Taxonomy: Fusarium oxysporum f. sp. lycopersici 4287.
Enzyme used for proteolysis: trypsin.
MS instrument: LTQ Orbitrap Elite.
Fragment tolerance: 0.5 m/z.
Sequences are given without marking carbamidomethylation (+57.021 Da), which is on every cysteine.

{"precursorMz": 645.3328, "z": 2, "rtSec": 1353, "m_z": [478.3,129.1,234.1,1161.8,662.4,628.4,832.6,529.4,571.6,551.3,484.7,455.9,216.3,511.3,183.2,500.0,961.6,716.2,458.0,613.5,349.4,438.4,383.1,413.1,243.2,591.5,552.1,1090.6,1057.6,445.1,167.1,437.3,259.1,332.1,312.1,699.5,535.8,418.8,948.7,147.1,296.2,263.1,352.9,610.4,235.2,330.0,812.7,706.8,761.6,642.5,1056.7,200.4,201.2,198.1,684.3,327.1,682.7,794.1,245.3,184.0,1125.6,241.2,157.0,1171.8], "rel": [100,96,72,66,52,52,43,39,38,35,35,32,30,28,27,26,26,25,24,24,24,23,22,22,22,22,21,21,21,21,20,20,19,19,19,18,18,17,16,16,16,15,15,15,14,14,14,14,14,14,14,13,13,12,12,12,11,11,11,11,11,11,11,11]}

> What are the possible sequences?
* KAEEAVAIEDSK, probability 99%

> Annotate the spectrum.
147.1 [y1], 234.1 [y2], 349.4 [y3], 478.3 [y4], 591.5 [y5], 662.4 [y6], 761.6 [y7], 832.6 [y8], 961.6 [y9], 1090.6 [y10], 1161.8 [y11], 200.4 [b2], 529.4 [b5], 628.4 [b6], 699.5 [b7], 812.7 [b8], 1056.7 [b10], 129.1 [y1-H2O], 216.3 [y2-H2O], 183.2 [b2-NH3], 312.1 [b3-NH3], 511.3 [b5-H2O], 610.4 [b6-H2O], 1125.6 [b11-H2O]

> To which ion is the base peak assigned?
What appears at m/z 478.3 is y4, namely the last 4 residues (EDSK), charge 1+.